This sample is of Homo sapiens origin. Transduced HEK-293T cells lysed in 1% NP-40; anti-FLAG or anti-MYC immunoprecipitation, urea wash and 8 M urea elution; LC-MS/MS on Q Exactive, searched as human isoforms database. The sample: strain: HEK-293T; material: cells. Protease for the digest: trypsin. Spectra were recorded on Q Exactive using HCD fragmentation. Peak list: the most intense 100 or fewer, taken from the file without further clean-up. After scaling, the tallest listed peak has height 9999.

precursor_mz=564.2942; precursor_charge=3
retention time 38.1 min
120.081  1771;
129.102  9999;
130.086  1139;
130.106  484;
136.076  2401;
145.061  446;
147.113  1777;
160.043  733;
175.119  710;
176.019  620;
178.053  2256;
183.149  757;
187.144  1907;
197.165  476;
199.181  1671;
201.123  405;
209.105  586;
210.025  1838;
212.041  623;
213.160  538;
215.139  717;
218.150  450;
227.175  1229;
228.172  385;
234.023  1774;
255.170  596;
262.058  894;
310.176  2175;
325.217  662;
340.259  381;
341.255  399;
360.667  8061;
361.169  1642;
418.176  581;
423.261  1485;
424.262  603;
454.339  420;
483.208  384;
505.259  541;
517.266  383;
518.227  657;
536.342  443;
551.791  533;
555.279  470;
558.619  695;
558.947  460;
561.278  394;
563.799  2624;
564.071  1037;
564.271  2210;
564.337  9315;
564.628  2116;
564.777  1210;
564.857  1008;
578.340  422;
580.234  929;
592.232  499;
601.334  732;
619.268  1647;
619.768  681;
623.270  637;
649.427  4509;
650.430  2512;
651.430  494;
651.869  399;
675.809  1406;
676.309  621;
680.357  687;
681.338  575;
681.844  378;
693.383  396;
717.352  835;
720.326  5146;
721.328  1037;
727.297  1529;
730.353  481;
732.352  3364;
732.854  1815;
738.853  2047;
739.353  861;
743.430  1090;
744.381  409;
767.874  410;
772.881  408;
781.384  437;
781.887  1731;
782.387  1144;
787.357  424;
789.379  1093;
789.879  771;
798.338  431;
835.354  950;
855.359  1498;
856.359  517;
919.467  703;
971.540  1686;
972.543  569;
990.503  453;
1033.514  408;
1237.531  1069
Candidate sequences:
  KVLISDSLDPC(cam)C(cam)RK, probability 99%
Modifications: carbamidomethylation on C11 and carbamidomethylation on C12
Calculated monoisotopic mass: 1689.8542 Da
Precursor error: +3.9 ppm
Intensity explained: 39%
Bonds covered: 9 of 13
Organism: Homo sapiens
Residues the ladder does not order: S5-S7, C11-R13
Ions assigned: 129.102 y1-H2O, 130.086 y1-NH3, 130.106 y1-H2O 13C, 147.113 y1, 228.172 b2, 341.255 b3, 360.667 y5++, 361.169 y5++ 13C, 418.176 y6++, 454.339 b4, 558.619 precursor-NH3+++, 619.268 y10++, 619.768 y10++ 13C, 623.270 y4, 675.809 y11++, 676.309 y11++ 13C, 720.326 y5, 721.328 y5 13C, 732.352 y12++, 732.854 y12++ 13C, 743.430 b7, 772.881 b13++, 781.887 y13++, 782.387 y13++ 13C, 835.354 y6, 971.540 b9, 972.543 b9 13C, 1237.531 y10